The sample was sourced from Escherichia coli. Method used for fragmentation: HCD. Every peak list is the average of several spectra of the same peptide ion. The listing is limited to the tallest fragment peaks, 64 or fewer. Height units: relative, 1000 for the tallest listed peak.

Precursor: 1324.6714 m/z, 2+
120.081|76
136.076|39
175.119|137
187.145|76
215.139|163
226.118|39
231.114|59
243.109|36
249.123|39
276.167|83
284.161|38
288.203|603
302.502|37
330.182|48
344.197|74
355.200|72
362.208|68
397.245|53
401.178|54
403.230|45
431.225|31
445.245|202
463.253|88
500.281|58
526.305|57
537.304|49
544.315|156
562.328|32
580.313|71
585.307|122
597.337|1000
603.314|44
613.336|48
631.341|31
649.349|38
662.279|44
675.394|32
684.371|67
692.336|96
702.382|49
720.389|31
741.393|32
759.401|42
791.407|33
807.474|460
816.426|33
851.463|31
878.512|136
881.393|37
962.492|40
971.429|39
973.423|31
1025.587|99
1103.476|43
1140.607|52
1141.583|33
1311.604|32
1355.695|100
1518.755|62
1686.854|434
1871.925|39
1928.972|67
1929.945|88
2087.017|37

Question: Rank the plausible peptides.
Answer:
1. TLFTVSAGGQPAYSQDFAPLPPDIR, 0.99

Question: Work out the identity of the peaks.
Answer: immonium F at 120.081 | immonium Y at 136.076 | y1 at 175.119 | a2 at 187.145 | b2 at 215.139 | internal-QP at 226.118 | internal-FT-18 at 231.114 | internal-GGQ at 243.109 | internal-FT at 249.123 | y2 at 288.203 | b3-18 at 344.197 | b3 at 362.208 | y3 at 403.230 | b4-18 at 445.245 | b4 at 463.253 | y4 at 500.281 | b5-18 at 544.315 | b5 at 562.328 | y5-17 at 580.313 | y5 at 597.337 | b6-18 at 631.341 | b6 at 649.349 | internal-PAYSQD at 662.279 | b7-18 at 702.382 | b7 at 720.389 | b8-18 at 759.401 | y7 at 807.474 | b9-18 at 816.426 | y8 at 878.512 | b10 at 962.492 | y9 at 1025.587 | y10 at 1140.607 | y12 at 1355.695 | y13 at 1518.755 | y15 at 1686.854 | y17 at 1871.925 | y18 at 1928.972 | y18 13C at 1929.945 | y20 at 2087.017

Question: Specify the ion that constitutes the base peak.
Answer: The peak at m/z 597.337 comes from y5, that is, the last 5 residues (PPDIR), charge 1+.

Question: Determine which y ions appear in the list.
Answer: y1, y2, y3, y4, y5, y7, y8, y9, y10, y12, y13, y15, y17, y18 and y20.

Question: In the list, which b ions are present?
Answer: b2, b3, b4, b5, b6, b7 and b10.